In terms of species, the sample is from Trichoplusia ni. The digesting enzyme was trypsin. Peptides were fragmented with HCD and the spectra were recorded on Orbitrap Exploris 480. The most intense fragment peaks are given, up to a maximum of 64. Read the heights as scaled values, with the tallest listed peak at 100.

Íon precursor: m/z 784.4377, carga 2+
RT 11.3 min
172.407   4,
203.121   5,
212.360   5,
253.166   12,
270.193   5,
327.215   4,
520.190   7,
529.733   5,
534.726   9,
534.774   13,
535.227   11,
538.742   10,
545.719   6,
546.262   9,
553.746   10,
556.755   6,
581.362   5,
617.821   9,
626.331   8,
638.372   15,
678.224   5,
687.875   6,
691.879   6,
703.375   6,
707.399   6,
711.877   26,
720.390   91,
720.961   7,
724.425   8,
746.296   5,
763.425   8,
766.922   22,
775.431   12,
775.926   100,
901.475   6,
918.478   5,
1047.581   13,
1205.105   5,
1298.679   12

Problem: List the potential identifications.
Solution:
#1 LRGH[+57.0215]VSHGHGRIGK | very likely, 85%

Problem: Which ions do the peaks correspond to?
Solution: b2-NH3 (253.166), b2 (270.193), b3 (327.215), b11-NH3++ (617.821), b11++ (626.331), b6 (707.399), y7 (724.425), precursor-H2O++ (775.431), precursor-NH3++ (775.926), b8 (901.475), y10 (1047.581), y12 (1298.679)

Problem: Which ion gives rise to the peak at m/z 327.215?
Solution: m/z 327.215 is due to b3, that is, the first 3 residues (LRG), charge 1+.

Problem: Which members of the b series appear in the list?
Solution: b2, b3, b6, b8 and b11.

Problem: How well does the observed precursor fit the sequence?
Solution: Calculated m/z 784.4375 implies an error of +0.3 ppm.

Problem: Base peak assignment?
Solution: That's precursor-NH3++ at m/z 775.926, in other words the whole peptide after loss of ammonia.